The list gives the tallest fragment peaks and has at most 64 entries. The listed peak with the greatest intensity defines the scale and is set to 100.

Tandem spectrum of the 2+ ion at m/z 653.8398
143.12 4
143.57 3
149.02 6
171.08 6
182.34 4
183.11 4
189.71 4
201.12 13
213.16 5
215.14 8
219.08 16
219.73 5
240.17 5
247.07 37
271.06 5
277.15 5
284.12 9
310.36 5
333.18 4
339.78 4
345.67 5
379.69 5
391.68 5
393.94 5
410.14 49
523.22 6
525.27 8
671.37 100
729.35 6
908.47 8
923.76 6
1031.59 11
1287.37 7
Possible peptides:
1) DMYLIPLGAADK	90%
Chemical formula: C59H95N13O18S | Explained intensity: 60% | Organism: Mus musculus | Precursor neutral mass: 1305.665 Da
Ions assigned: y(3)+ 333.18, y(7)+ 671.37, b(2)+ 247.07, b(3)+ 410.14, b(4)+ 523.22, a(2)+ 219.08, YL internal 277.15, PLGAAD internal 525.27

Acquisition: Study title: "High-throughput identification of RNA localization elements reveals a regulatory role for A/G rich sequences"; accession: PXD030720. Sampled organism(s): Mus musculus. The study identifies RNA sequence elements in mouse 3′ UTRs that direct transcripts to neurites, using a massively parallel reporter assay in neuronal cell lines. Proteins binding the identified localization elements were found by pull-down with desthiobiotinylated RNA probes from lysates of differentiated CAD or N2a cells, followed by LC-MS/MS. The sample: material: RNA pull-down eluate from differentiated neuronal cell lysate; extract: desthiobiotinylated RNA affinity purification. Proteins were digested with trypsin. Mass spectrometer used: Q Exactive HF. Multiply charged fragments may be listed at their singly charged m/z, since the data were charge-deconvoluted.